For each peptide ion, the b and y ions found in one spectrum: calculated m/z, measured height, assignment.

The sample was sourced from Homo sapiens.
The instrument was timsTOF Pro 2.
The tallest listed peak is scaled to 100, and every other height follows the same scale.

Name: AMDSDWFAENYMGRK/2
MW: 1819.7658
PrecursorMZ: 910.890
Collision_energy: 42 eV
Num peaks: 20
303.214 17 y2
318.112 27 b3
360.235 48 y3
405.144 25 b4
491.276 67 y4
520.171 70 b5
654.339 100 y5
706.250 48 b6
768.382 45 y6
853.319 27 b7
897.425 81 y7
924.356 24 b8
968.462 93 y8
1053.398 17 b9
1115.530 77 y9
1301.609 42 y10
1330.505 8 b11
1416.636 11 y11
1503.669 34 y12
1618.695 8 y13

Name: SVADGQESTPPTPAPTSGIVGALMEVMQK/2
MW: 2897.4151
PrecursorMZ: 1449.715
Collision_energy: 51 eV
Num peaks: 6
406.212 43 y3
765.363 100 y6
875.374 76 b9
878.447 79 y7
1170.527 10 b12
1338.617 57 b14

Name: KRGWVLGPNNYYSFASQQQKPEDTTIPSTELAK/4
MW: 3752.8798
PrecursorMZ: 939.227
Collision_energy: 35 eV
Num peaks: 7
561.812 100 b10^2
643.344 23 b11^2
724.875 68 b12^2
745.409 80 y7
1036.529 80 y19^2
1153.579 23 y21^2
1235.111 64 y22^2

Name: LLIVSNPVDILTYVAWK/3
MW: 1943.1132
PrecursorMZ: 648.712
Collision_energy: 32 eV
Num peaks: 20
333.192 61 y2
340.259 46 b3
404.229 50 y3
439.328 57 b4
503.298 70 y4
526.360 43 b5
640.403 10 b6
652.866 29 y11^2
666.361 68 y5
737.456 9 b7
767.409 54 y6
836.524 42 b8
880.493 100 y7
951.551 10 b9
993.577 33 y8
1064.635 39 b10
1108.604 54 y9
1207.672 18 y10
1304.725 9 y11
1505.800 10 y13

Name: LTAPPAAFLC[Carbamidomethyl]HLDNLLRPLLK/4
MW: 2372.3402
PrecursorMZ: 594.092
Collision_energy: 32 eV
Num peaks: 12
470.334 94 y4
480.282 63 b5
626.435 40 y5
666.411 63 y11^2
739.519 46 y6
769.424 62 b8
802.969 49 y13^2
912.022 60 y15^2
966.646 43 y8
996.067 100 y17^2
1081.673 35 y9
1491.846 63 y12

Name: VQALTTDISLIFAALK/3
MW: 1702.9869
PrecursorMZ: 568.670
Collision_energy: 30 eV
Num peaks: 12
299.171 69 b3
331.234 85 y3
402.271 36 y4
412.255 12 b4
549.340 60 y5
662.424 59 y6
729.378 100 b7
775.508 27 y7
862.540 15 y8
929.494 64 b9
975.624 72 y9
1090.651 31 y10

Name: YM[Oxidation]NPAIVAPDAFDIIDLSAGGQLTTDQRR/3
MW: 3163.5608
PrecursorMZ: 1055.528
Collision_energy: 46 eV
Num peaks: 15
311.106 57 b2
425.149 100 b3
445.246 42 y7^2
459.279 45 y3
593.239 38 b5
706.323 19 b6
876.428 26 b8
929.984 23 y17^2
1039.037 60 y19^2
1131.587 79 y10
1180.596 19 y22^2
1230.130 98 y23^2
1286.672 25 y24^2
1370.717 98 y26^2
1427.738 21 y27^2